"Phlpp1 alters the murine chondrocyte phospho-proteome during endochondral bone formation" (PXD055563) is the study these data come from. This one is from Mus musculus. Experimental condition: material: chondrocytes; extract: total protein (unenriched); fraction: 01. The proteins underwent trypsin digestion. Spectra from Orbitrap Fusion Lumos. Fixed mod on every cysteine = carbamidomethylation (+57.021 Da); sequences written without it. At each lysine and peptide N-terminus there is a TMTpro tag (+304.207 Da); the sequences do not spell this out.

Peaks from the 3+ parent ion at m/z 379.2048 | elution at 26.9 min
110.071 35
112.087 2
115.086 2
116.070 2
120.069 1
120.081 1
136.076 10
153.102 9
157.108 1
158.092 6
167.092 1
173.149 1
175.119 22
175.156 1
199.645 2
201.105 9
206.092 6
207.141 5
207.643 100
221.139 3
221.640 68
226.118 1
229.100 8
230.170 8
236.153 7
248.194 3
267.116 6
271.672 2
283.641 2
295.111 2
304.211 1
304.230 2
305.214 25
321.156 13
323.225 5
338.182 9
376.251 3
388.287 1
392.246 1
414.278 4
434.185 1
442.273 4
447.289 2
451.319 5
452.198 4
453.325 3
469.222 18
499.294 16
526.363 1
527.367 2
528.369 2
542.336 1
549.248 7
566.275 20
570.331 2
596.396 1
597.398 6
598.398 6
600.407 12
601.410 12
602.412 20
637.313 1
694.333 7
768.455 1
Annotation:
* 175.119 = y1 +R
* 338.182 = y2 +Y
* 469.222 = y3 +M
* 566.275 = y4 +P
* 283.641 = y4^2+
* 637.313 = y5 +A
* 694.333 = y6 +G
* 442.273 = b1 +H
* 221.640 = b1^2+
* 499.294 = b2 +G
* 570.331 = b3 +A
* 157.108 = y1-H2O
* 158.092 = y1-NH3
* 321.156 = y2-NH3
* 452.198 = y3-NH3
* 549.248 = y4-NH3
* 414.278 = a1
* 542.336 = a3
* 201.105 = internal PM-CO
* 226.118 = internal GAP
* 229.100 = internal PM
* 267.116 = internal MY-CO
* 295.111 = internal MY
* 110.071 = H immonium
* 112.087 = R-NH3 immonium
* 136.076 = Y immonium
* 305.214 = intact tag
Best hit: HGAPMYR 0.99
Modifications: only the fixed ones; Monoisotopic mass: 1134.5929 Da; Explained intensity: 55%; Species: Mus musculus; Measured neutral mass: 1134.593 Da